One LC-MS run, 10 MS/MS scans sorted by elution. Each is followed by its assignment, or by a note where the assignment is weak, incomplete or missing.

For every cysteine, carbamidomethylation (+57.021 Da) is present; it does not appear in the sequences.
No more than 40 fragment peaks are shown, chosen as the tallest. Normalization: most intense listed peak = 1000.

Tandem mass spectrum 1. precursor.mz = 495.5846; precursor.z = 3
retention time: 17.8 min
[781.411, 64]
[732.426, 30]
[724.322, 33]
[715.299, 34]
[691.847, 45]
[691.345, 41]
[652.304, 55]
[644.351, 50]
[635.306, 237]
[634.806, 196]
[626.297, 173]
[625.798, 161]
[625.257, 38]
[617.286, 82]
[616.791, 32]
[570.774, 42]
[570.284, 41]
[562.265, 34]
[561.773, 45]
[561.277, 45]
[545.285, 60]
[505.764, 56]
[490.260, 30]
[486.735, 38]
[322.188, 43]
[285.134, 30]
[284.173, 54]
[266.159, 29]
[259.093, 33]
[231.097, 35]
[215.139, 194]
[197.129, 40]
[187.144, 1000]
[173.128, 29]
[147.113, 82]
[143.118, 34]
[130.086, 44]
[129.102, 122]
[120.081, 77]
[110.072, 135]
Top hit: TLEETQHVFNHK with an M+2 precursor
Reliability: 99%
Bond coverage: 9 of 11
Protein's organism: Psylliodes chrysocephalus
Peak labels:
immonium H 110.072
immonium F 120.081
y1-H2O 129.102
y1-NH3 130.086
y1 147.113
a2 187.144
b2-H2O 197.129
b2 215.139
internal ET 231.097
internal EE 259.093
y2-H2O 266.159
y2 284.173
y8++ 505.764
y4 545.285
y9-H2O++ 561.277
y9-NH3++ 561.773
y9++ 570.284
y10-H2O++ 625.798
y10-NH3++ 626.297
y10++ 634.806
y10++ isotope 635.306
y5 644.351
y11++ 691.345
y11++ isotope 691.847
y6 781.411

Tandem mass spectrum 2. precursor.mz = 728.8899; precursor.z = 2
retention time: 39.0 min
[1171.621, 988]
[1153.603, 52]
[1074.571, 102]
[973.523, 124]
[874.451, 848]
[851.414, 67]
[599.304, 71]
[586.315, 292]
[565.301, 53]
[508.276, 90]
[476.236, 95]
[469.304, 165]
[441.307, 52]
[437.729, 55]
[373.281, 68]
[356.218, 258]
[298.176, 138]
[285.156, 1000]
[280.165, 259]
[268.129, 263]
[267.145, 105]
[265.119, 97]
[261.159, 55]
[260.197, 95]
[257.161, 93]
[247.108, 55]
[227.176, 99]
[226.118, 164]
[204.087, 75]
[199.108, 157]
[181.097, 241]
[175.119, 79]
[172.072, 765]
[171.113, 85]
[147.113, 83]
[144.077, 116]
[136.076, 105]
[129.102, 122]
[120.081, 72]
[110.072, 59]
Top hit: NGLPTVPSTIAEEK with an M+1 precursor
Reliability: 99%
Bond coverage: 7 of 13
Protein's organism: Psylliodes chrysocephalus
Peak labels:
y1-H2O 129.102
a2 144.077
y1 147.113
internal GL 171.113
b2 172.072
internal PT-H2O 181.097
internal PT 199.108
a3 257.161
b3-H2O 267.145
b3-NH3 268.129
internal PTV-H2O 280.165
b3 285.156
internal PTV 298.176
y8++ 437.729
y4 476.236
b6-NH3 565.301
y11++ 586.315
internal PSTIAE 599.304
y8 874.451
y9 973.523
y10 1074.571
y11-H2O 1153.603
y11 1171.621

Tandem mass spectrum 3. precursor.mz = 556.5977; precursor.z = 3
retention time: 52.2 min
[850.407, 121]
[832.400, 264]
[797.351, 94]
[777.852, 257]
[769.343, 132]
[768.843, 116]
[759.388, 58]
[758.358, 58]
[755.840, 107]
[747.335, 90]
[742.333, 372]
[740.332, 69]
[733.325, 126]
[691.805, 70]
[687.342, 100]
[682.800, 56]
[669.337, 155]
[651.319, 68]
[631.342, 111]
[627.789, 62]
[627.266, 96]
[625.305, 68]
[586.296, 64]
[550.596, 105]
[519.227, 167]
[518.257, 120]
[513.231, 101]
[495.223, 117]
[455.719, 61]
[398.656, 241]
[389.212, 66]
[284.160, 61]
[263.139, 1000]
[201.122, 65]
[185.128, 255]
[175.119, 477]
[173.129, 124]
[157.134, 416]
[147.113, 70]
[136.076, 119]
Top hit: not identified

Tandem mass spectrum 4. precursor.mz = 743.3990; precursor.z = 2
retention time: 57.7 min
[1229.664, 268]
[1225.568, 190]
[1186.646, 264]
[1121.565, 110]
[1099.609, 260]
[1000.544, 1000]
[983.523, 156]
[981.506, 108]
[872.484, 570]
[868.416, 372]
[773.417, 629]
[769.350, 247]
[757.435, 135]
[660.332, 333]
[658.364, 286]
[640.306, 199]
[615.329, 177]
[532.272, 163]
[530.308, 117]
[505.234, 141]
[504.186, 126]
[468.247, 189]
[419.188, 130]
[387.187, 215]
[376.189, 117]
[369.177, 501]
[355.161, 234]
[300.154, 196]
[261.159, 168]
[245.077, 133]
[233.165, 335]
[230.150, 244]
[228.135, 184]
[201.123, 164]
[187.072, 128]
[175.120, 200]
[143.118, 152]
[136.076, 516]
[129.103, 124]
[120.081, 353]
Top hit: ADLSVQVIQLS[Formyl]ER
Reliability: 90%
Bond coverage: 10 of 12
Protein's organism: Psylliodes chrysocephalus
Peak labels:
y1 175.120
b2 187.072
internal LS 201.123
internal VQ 228.135
internal S[Formyl]E 245.077
b3 300.154
b4-H2O 369.177
b4 387.187
y3 419.188
b5-H2O 468.247
y4 532.272
y5 660.332
y6 773.417
y7 872.484
y8-NH3 983.523
y8 1000.544
y9 1099.609
y10 1186.646

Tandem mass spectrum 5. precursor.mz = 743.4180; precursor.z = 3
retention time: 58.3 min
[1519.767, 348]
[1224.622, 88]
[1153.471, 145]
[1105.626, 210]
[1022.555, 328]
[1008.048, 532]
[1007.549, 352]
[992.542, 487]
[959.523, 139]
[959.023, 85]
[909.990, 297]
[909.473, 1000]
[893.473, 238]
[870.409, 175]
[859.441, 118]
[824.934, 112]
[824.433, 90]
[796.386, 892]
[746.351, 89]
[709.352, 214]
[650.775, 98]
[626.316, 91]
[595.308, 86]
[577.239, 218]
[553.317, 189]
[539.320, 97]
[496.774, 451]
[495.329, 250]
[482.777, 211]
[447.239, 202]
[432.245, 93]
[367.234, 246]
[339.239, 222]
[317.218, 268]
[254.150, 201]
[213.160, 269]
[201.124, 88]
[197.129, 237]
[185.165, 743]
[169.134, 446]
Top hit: VIPVGLKPGDEVILSNYDGIK with an M+2 precursor
Reliability: 99%
Bond coverage: 12 of 20
Protein's organism: Psylliodes chrysocephalus
Peak labels:
internal PV-CO 169.134
a2 185.165
internal PV 197.129
internal LS 201.124
b2 213.160
internal PVG 254.150
y3 317.218
internal LKP 339.239
internal IPVG 367.234
y4 432.245
internal PVGLK 495.329
b11++ 553.317
y5 595.308
y6 709.352
y7 796.386
y15++ 824.433
y15++ isotope 824.934
y8 909.473
y18++ 959.023
y18++ isotope 959.523
y19++ 1007.549
y19++ isotope 1008.048
y9 1022.555
b11 1105.626
y14 1519.767

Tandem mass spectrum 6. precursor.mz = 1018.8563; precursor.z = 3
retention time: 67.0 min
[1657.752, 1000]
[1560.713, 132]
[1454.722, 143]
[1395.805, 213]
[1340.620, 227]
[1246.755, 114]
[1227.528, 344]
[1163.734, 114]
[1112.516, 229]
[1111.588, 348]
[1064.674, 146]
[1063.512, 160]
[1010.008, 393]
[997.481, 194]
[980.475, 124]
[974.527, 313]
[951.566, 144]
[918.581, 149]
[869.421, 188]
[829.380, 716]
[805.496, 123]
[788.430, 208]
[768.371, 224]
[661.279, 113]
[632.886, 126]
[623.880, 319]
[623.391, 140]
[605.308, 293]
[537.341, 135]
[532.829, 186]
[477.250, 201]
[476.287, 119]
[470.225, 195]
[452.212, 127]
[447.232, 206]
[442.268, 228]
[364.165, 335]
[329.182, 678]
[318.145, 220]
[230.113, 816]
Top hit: TQVIGKPNLLVTMPGYLDDQTYGALGCK with an M+2 precursor
Reliability: 99%
Bond coverage: 17 of 27
Protein's organism: Psylliodes chrysocephalus
Peak labels:
b2 230.113
internal PGY 318.145
b3 329.182
y3 364.165
b4 442.268
b9++ 476.287
y4 477.250
b10++ 532.829
internal PNLLV 537.341
y6 605.308
b12-H2O++ 623.880
b12++ 632.886
y7 768.371
y15++ 829.380
y8 869.421
b9 951.566
y9 997.481
y10 1112.516
y11 1227.528
b12-H2O 1246.755
y12 1340.620
b13 1395.805
y14 1560.713
y15 1657.752

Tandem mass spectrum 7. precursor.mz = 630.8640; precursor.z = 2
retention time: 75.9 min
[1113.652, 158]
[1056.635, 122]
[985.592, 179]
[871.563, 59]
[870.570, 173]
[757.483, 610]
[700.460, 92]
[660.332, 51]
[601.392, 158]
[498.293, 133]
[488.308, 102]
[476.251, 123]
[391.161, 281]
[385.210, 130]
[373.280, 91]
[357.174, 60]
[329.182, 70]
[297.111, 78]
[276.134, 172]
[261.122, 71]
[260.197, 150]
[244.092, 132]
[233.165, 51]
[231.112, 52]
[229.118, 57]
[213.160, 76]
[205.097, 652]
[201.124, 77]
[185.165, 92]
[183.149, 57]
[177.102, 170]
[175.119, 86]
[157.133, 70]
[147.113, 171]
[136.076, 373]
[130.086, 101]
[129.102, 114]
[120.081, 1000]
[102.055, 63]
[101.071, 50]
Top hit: FGADLGVLDIIK
Reliability: 99%
Bond coverage: 11 of 11
Protein's organism: Psylliodes chrysocephalus
Peak labels:
immonium F 120.081
y1-H2O 129.102
y1-NH3 130.086
y1 147.113
a2 177.102
internal VL-CO 185.165
internal DL-CO 201.124
b2 205.097
internal VL 213.160
internal DL 229.118
internal GAD 244.092
y2 260.197
b3 276.134
internal GADL 357.174
y3 373.280
internal DLGV 385.210
b4 391.161
y4 488.308
y5 601.392
b7 660.332
y6 700.460
y7 757.483
y8 870.570
y9 985.592
y10 1056.635
y11 1113.652

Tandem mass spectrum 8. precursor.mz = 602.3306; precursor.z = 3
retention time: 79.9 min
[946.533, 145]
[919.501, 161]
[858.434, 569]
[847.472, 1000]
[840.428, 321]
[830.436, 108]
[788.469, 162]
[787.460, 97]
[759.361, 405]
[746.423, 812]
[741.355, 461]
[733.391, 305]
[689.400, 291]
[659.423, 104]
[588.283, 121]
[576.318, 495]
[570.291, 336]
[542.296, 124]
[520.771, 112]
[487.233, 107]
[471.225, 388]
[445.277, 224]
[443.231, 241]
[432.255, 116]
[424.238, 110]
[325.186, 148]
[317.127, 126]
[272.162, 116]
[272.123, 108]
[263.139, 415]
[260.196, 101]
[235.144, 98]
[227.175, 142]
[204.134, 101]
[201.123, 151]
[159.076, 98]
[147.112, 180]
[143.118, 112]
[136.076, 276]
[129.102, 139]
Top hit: QPVYVGDVVTGIMNAIK with an M+1 precursor
Reliability: 99%
Bond coverage: 10 of 16
Protein's organism: Psylliodes chrysocephalus
Peak labels:
y1-H2O 129.102
immonium Y 136.076
y1 147.112
internal TG 159.076
internal VT 201.123
internal VY-CO 235.144
y2 260.196
internal VY 263.139
internal VGD 272.123
internal TGI 272.162
internal MNA 317.127
b3 325.186
y8++ 424.238
y4 445.277
b4-NH3 471.225
b5-NH3 570.291
y5 576.318
y6 689.400
b7-H2O 741.355
y7 746.423
b7 759.361
y8-NH3 830.436
b8-H2O 840.428
y8 847.472
b8 858.434
y9 946.533

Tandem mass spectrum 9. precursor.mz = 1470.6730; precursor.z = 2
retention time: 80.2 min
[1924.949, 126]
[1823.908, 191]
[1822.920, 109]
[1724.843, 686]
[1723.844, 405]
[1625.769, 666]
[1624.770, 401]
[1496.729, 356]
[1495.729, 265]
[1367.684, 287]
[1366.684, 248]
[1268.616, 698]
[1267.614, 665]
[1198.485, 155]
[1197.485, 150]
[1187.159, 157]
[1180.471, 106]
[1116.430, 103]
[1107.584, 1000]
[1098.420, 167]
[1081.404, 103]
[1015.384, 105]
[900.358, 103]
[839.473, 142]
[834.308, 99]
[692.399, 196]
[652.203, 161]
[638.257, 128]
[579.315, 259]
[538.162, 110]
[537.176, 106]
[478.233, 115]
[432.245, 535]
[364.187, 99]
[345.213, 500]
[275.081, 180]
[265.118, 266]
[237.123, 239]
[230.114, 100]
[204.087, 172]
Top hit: TYVNCFDDTVVEEVCPGNFLFSPTK with an M+2 precursor
Reliability: 99%
Bond coverage: 18 of 24
Protein's organism: Psylliodes chrysocephalus
Peak labels:
a2 237.123
b2 265.118
internal NC 275.081
y3 345.213
b3 364.187
y4 432.245
b4 478.233
internal NCFD 537.176
internal CFDD 538.162
y5 579.315
b5 638.257
y6 692.399
y7 839.473
b7 900.358
b8 1015.384
b9-H2O 1098.420
y10 1107.584
b9 1116.430
b10-H2O 1197.485
b10-NH3 1198.485
y11 1267.614
y11 isotope 1268.616
y12 1366.684
y12 isotope 1367.684
y13 1495.729
y13 isotope 1496.729
y14 1624.770
y14 isotope 1625.769
y15 1723.844
y15 isotope 1724.843
y16 1822.920

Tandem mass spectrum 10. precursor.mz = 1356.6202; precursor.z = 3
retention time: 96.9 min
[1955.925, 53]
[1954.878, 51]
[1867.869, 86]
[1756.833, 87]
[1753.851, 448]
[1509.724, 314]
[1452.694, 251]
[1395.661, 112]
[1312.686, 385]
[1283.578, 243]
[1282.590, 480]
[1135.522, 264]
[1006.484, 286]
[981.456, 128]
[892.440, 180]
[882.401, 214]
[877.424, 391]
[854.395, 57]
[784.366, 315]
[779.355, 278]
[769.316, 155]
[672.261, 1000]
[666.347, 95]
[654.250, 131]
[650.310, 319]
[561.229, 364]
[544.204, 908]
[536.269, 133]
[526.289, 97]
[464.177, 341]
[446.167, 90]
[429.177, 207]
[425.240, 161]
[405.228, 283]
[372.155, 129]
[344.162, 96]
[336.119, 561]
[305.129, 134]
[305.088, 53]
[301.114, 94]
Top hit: QPYGDQPIVDTSAGFDEGSFSNPFGGLFENLENMMVR with an M+2 precursor
Reliability: 85%
Bond coverage: 14 of 36
Protein's organism: Psylliodes chrysocephalus
Peak labels:
internal GDQ 301.114
internal YGD 336.119
b3-NH3 372.155
y3 405.228
internal PIVD 425.240
b4-NH3 429.177
internal YGDQ 464.177
internal PIVDT 526.289
y4 536.269
b5-NH3 544.204
b5 561.229
y5 650.310
b6-NH3 672.261
b7-NH3 769.316
y6 779.355
y15++ 877.424
b8-NH3 882.401
y7 892.440
b9-NH3 981.456
y8 1006.484
y9 1135.522
y10 1282.590
b12-H2O 1283.578
y11 1395.661
y12 1452.694
y13 1509.724
y15 1753.851
y16 1867.869

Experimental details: The sample was prepared from Psylliodes chrysocephalus. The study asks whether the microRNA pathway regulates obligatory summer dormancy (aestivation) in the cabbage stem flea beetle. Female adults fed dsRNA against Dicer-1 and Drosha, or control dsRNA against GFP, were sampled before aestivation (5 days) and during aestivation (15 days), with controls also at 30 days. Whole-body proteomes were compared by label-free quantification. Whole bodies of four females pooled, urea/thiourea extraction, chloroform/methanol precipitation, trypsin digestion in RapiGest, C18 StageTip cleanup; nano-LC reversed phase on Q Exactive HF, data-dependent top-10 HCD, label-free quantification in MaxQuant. Recorded for this sample: material: whole body, adult females (pool of 4). The proteins were cleaved with trypsin. Fragmentation type: HCD.